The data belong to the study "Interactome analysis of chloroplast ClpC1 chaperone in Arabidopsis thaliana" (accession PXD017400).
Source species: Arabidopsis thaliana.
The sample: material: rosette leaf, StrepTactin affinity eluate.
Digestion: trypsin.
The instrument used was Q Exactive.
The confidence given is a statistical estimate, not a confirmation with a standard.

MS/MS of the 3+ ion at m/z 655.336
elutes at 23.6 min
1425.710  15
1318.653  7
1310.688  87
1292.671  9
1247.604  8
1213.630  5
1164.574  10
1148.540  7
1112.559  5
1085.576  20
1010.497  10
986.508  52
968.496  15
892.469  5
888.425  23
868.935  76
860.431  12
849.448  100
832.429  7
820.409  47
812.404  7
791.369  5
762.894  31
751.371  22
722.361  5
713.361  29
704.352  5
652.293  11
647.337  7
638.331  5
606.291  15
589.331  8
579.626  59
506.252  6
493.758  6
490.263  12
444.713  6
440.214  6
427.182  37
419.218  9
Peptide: INPDVDPQVHPYVATGNK
P(correct): 99%
Mods: none | Chemical formula: C87H134N24O28 | Monoisotopic mass: 1962.9799 Da | Intensity explained: 83% | Bonds covered: 11 of 17 | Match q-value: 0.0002 | Observed mass: 1962.986 Da | Order not shown by the fragments: I1-N2, P11-Y12, A14-K18
Peak annotations:
m/z 490.263: y(5)
m/z 589.331: y(6)
m/z 849.448: y(8)
m/z 986.508: y(9)
m/z 493.758: y(9)++
m/z 1085.576: y(10)
m/z 1213.630: y(11)
m/z 1310.688: y(12)
m/z 1425.710: y(13)
m/z 713.361: y(13)++
m/z 762.894: y(14)++
m/z 820.409: y(15)++
m/z 868.935: y(16)++
m/z 579.626: y(16)+++
m/z 440.214: b(4)
m/z 751.371: b(7)
m/z 832.429: y(8)-NH3
m/z 968.496: y(9)-H2O
m/z 1292.671: y(12)-H2O
m/z 647.337: y(12)-NH3++
m/z 704.352: y(13)-H2O++
m/z 427.182: internal-PDVD
m/z 652.293: internal-PDVDPQ
m/z 722.361: internal-PQVHPY